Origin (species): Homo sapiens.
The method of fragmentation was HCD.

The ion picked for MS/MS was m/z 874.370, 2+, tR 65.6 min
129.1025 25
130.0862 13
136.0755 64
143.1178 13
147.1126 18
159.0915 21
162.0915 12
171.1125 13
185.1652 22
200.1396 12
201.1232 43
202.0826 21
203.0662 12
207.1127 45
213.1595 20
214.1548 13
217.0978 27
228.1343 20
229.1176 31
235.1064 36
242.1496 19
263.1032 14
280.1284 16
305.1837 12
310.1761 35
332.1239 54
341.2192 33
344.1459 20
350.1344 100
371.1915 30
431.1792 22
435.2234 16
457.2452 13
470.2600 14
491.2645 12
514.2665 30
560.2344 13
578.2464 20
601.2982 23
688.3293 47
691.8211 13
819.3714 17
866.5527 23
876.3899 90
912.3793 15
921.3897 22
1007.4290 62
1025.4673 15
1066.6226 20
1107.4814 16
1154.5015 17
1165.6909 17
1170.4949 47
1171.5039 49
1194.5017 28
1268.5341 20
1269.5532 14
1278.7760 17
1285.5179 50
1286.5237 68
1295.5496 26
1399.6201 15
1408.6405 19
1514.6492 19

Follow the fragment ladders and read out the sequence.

In neutral form, the 2+ precursor at m/z 874.370 has a mass of 1746.725 Da.

The y ions, taken from the C-terminus, build up from water plus a proton (19.018):
y1 147.1126: +128.0948 = K
y2 310.1761: +163.0635 = Y
y3 457.2452: +147.0691 = F
y4 514.2665: +57.0213 = G
y5 601.2982: +87.0317 = S
y6 688.3293: +87.0311 = S
y7 819.3714: +131.0421 = M
y8 876.3899: +57.0185 = G
y9 1007.4290: +131.0391 = M
y10 1170.4949: +163.0659 = Y
y11 1285.5179: +115.0230 = D
What is left from the last y ion to MH+: 462.21 = a gap of unknown composition

Stepping through the b ions from the N-terminus, beginning from a proton (1.007):
b2 235.1064: +234.0991 = a gap that could be A + Y, or F + S, or H + P
b3 350.1344: +115.0280 = D
b5 578.2464: +228.1120 = a gap that could be D + L/I, or E + V, or M + P

From b 350.1344, y 1285.5179 and the neutral mass: 113.09 = L/I

These singly charged ions give only part of the sequence: (234.0991 Da)DLDYMGMSSGFYK. I and L are not distinguished.

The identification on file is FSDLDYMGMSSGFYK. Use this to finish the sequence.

234.0991 = FS (calculated 234.100)
The whole peptide comes to 1746.727 Da, against 1746.725 measured.

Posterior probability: 0.99
Fragment annotation: y(1)+ +K (147.1126), y(2)+ +Y (310.1761), y(3)+ +F (457.2452), y(4)+ +G (514.2665), y(5)+ +S (601.2982), y(6)+ +S (688.3293), y(7)+ +M (819.3714), y(8)+ +G (876.3899), y(9)+ +M (1007.4290), y(10)+ +Y (1170.4949), y(11)+ +D (1285.5179), b(2)+ +FS (235.1064), b(3)+ +D (350.1344), b(5)+ +LD (578.2464), y(1)-H2O+ (129.1025), y(1)-NH3+ (130.0862), b(2)-H2O+ (217.0978), b(3)-H2O+ (332.1239), b(5)-H2O+ (560.2344), a(2)+ (207.1127), internal DL-CO (201.1232), internal SD (203.0662), internal DL (229.1176), internal DLD (344.1459), internal SDLD (431.1792), imm(Y) (136.0755), y(10)+ isotope (1171.5039), y(11)+ isotope (1286.5237)